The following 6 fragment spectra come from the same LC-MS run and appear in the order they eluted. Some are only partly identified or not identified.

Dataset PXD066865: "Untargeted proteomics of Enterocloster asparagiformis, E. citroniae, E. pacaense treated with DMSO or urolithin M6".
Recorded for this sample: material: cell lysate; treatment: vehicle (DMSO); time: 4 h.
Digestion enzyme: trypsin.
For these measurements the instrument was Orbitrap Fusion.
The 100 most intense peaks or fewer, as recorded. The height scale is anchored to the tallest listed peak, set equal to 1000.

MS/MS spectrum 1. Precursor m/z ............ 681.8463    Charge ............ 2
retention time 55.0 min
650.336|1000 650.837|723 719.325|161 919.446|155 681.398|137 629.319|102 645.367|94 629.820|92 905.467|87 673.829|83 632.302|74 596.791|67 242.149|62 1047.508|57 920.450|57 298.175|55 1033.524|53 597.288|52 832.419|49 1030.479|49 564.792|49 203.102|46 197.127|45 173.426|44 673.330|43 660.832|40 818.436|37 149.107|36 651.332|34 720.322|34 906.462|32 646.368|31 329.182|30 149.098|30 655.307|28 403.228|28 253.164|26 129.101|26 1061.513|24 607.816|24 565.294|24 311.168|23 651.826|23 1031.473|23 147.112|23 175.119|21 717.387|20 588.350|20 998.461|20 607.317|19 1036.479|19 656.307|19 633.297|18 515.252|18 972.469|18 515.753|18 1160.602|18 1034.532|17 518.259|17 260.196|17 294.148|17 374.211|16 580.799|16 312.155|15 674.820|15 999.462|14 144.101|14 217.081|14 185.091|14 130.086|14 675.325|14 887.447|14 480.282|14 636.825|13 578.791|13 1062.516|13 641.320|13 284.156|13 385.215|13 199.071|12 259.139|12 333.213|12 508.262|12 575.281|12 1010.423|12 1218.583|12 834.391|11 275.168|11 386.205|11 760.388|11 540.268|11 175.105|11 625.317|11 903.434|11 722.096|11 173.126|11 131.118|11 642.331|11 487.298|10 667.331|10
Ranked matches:
#1 TTIQSLSGGN[Deamidated]QQK, very high
Elemental formula: C55H95N17O23
Mass error: -0.5 ppm
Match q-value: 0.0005
Precursor neutral mass: 1361.678 Da
Fragment matches:
719.325: y7
919.446: y9
632.302: y6
1047.508: y10
920.450: y9 13C
298.175: b3-H2O
832.419: y8
1030.479: y10-NH3
203.102: b2
673.330: prec-NH3^2
329.182: internal-IQS
403.228: y3
129.101: y1-H2O
147.112: y1
515.252: y10-H2O^2
515.753: y10-H2O^2 13C
1160.602: y11
518.259: y4
580.799: y11^2
185.091: b2-H2O
130.086: y1-NH3
575.281: y5
275.168: y2
386.205: y3-NH3
175.105: a2

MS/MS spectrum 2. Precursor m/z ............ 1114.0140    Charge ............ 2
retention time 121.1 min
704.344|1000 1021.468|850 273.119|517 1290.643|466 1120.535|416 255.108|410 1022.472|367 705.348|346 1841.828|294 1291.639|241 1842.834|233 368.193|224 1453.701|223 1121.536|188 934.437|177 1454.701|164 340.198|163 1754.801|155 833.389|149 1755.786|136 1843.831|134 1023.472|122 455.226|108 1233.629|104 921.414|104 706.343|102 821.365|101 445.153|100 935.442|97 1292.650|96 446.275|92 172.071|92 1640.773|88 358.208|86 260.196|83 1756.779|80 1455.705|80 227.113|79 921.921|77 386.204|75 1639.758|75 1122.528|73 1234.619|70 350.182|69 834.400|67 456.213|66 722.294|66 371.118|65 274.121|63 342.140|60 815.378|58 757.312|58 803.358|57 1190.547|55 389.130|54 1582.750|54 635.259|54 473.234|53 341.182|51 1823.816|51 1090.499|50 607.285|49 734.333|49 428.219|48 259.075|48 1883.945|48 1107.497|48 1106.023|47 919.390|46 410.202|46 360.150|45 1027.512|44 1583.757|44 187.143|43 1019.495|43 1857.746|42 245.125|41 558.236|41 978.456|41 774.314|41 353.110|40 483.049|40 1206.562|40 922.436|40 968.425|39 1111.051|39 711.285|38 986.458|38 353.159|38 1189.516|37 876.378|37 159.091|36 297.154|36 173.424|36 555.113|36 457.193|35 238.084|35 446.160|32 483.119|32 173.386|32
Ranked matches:
#1 GNTISN[+0.9840]GEYGLVSTEPC[+58.0055]WIK, high
Precursor neutral mass: 2226.013 Da
Fragment matches:
704.344: y5
1021.468: y8
273.119: b3
1290.643: y11
1120.535: y9
255.108: b3-H2O
1022.472: y8 13C
705.348: y5 13C
1841.828: y16
1291.639: y11 13C
1842.834: y16 13C
368.193: b4-H2O
1453.701: y12
1121.536: y9 13C
934.437: y7
1454.701: y12 13C
1754.801: y15
833.389: y6
1843.831: y16 13C2
1023.472: y8 13C2
455.226: b5-H2O
1233.629: y10
921.414: y16^2
445.153: internal-PC[+58.0055]W
935.442: y7 13C
1292.650: y11 13C2
446.275: y3
172.071: b2
1640.773: y14 13C
358.208: a4
260.196: y2
1455.705: y12 13C2
921.921: y16^2 13C
386.204: b4
1639.758: y14
834.400: y6 13C
456.213: b5-NH3
274.121: b3 13C
815.378: y6-H2O
757.312: b8-NH3
389.130: internal-SN[+0.9840]GE
1582.750: y13
473.234: b5
1823.816: y16-H2O
607.285: y4
259.075: internal-PC[+58.0055]
1107.497: b11
919.390: b9-H2O
1583.757: y13 13C
245.125: a3
558.236: internal-PC[+58.0055]WI
1206.562: b12
159.091: imm. W
446.160: internal-PC[+58.0055]W 13C

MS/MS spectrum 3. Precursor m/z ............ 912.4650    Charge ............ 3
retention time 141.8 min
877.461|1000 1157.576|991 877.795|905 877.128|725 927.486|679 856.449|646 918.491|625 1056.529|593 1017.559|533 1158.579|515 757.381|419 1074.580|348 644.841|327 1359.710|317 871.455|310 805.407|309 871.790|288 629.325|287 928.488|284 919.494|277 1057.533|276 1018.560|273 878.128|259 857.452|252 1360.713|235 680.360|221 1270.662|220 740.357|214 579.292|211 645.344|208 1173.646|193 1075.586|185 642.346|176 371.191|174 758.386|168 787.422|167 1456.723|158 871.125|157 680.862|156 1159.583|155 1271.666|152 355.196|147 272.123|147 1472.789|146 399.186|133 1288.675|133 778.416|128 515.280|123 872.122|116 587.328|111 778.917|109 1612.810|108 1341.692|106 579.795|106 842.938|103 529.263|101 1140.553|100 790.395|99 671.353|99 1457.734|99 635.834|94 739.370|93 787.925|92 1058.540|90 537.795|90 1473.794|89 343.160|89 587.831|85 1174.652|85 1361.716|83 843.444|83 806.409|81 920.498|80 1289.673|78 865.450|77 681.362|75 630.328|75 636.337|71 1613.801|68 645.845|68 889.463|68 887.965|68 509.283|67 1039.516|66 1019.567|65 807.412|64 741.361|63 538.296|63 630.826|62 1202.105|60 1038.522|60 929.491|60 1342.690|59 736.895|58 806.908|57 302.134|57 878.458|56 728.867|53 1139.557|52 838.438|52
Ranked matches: no confident match
Precursor neutral mass: 2734.373 Da

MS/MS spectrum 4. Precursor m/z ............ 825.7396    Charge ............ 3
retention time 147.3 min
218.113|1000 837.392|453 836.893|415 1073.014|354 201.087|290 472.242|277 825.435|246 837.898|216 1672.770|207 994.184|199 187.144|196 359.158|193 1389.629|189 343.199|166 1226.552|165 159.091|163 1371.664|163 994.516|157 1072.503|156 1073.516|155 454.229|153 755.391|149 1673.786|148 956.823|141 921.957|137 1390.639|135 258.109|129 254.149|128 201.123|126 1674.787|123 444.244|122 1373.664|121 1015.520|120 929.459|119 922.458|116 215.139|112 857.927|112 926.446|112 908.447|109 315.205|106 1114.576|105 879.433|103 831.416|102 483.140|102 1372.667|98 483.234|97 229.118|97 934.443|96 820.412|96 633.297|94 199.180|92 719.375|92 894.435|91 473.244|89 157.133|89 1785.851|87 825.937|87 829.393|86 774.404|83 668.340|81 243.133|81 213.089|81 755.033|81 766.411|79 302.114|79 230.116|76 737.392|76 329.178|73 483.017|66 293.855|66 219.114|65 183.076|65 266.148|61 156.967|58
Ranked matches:
#1 LTGAEPSVYGFLNHVEQWDIAQ with an M+1 precursor, high
Elemental formula: C113H164N28O35
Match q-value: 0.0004
Precursor neutral mass: 2474.197 Da (M+1 peak)
Fragment matches:
218.113: y2
1073.014: b19^2 13C
201.087: y2-NH3
472.242: b5
187.144: a2
359.158: internal-TGAE
343.199: b4
159.091: imm. W
1072.503: b19^2
1073.516: b19^2 13C2
454.229: b5-H2O
755.391: b8
921.957: b17^2
258.109: internal-GAE
254.149: b3-H2O
444.244: a5
922.458: b17^2 13C
215.139: b2
857.927: b16^2
315.205: a4
473.244: b5 13C
230.116: internal-TGA
737.392: b8-H2O
219.114: y2 13C

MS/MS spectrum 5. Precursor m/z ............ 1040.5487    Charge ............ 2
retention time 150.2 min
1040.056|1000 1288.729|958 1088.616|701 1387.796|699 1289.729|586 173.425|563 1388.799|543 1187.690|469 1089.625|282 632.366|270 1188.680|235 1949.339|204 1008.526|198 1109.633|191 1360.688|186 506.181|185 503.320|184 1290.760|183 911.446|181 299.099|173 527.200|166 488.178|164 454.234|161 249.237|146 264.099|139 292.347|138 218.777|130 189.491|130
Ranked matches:
#1 FENDSVVTVETLLESGIVK with an M+1 precursor, high
Elemental formula: C92H151N21O33
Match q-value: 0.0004
Precursor neutral mass: 2079.083 Da (M+1 peak)
Fragment matches:
1288.729: y12
1088.616: y10
1387.796: y13
1289.729: y12 13C
1388.799: y13 13C
1187.690: y11
1089.625: y10 13C
632.366: y6
506.181: b4
503.320: y5
488.178: b4-H2O

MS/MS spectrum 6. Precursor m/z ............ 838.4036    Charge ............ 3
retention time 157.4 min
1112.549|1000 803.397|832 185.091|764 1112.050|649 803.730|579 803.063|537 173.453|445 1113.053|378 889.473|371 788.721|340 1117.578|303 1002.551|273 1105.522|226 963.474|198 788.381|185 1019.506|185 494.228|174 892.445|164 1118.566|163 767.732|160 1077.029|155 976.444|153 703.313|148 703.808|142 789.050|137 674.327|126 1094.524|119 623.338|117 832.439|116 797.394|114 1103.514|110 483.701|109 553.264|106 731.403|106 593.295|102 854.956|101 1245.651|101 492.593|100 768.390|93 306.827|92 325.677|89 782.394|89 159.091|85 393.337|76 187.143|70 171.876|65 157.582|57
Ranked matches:
#1 SSLKDVQM[Oxidation]AELEAMADAIVESMK with an M+1 precursor, high
Elemental formula: C104H178N26O39S3
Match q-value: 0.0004
Precursor neutral mass: 2512.189 Da (M+1 peak)
Fragment matches:
1105.522: b10
963.474: y9
494.228: y4
892.445: y8
674.327: b12^2
1094.524: y10
553.264: b10^2
593.295: y5